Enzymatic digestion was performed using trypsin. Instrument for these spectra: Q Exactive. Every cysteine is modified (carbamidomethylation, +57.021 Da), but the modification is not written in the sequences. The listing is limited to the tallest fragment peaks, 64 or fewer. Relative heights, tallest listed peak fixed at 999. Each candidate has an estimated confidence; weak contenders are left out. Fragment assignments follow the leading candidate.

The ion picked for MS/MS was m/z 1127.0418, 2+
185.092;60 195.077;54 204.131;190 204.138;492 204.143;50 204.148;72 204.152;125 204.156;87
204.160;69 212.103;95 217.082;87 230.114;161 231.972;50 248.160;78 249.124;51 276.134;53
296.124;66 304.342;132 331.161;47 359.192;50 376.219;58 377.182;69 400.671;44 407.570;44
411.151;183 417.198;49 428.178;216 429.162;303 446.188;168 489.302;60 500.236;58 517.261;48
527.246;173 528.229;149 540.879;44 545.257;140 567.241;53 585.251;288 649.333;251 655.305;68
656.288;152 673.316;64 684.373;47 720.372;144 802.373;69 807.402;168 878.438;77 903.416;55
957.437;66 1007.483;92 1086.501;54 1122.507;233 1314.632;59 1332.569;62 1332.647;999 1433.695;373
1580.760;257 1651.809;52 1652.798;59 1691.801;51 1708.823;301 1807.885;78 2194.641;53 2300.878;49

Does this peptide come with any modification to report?
Yes. Modification(s): deamidation on Q13.

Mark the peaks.
b2-18: 212.103
int TD: 217.082
b2: 230.114
y2: 248.160
int FT: 249.124
int GAF: 276.134
b3: 331.161
y3-17: 359.192
y3: 376.219
int GAFT: 377.182
int TTDV: 417.198
b4-18: 428.178
b4-17: 429.162
b4: 446.188
y4: 489.302
a5: 517.261
b5-18: 527.246
b5-17: 528.229
b5: 545.257
b6-17: 585.251
y5: 649.333
b7-18: 655.305
b7-17: 656.288
b7: 673.316
y6: 720.372
b8-18: 802.373
y7: 807.402
y8: 878.438
b9-18: 903.416
y9: 1007.483
y10: 1122.507
y12-18: 1314.632
y12: 1332.647
y13: 1433.695
y14: 1580.760
y15: 1651.809
y15 13C: 1652.798
y16-17: 1691.801
y16: 1708.823
y17: 1807.885

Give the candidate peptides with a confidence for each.
QTTDVGAFTPLDQ(+0.98)ASACLQTK
Probability correct: 99%